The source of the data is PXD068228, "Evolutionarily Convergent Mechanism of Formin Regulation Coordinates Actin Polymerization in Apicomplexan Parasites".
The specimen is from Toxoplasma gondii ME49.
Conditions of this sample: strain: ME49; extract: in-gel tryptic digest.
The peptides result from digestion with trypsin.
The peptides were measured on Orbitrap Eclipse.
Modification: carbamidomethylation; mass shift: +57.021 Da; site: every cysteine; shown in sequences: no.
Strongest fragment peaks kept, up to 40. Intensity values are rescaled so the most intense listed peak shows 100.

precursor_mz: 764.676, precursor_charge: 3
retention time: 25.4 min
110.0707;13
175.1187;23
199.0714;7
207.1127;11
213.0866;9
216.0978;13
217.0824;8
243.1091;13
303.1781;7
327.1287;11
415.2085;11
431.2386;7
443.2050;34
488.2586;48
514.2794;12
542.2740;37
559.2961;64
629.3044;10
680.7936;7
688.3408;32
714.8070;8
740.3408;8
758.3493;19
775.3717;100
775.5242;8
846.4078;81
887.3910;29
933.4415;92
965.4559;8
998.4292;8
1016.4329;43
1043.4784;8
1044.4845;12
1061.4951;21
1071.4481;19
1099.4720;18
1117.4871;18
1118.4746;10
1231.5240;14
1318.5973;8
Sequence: SFAHVSEEETNQSASEAGQQR
How sure: secure, 99%
Competing matches: none in contention
Modifications: none
Formula: C92H142N30O39
Calculated monoisotopic mass: 2291.0050 Da
Intensity explained: 89%
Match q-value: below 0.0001
Organism: Toxoplasma gondii
Precursor neutral mass: 2291.006 Da
Peak identities: imm(H) 110.07 | y1 175.12 | internal SE-18 199.07 | a2 207.11 | internal TN 216.10 | internal SE 217.08 | internal NQ 243.11 | y2 303.18 | a4 415.21 | y3 431.24 | b4 443.21 | y4 488.26 | a5 514.28 | b5 542.27 | y5 559.30 | b6 629.30 | y6 688.34 | b13-18^2+ 714.81 | b7-18 740.34 | b7 758.35 | y7 775.37 | y8 846.41 | b8 887.39 | y9 933.44 | b9-18 998.43 | b9 1016.43 | y10 1061.50 | b10-18 1099.47 | b10 1117.49 | b11 1231.52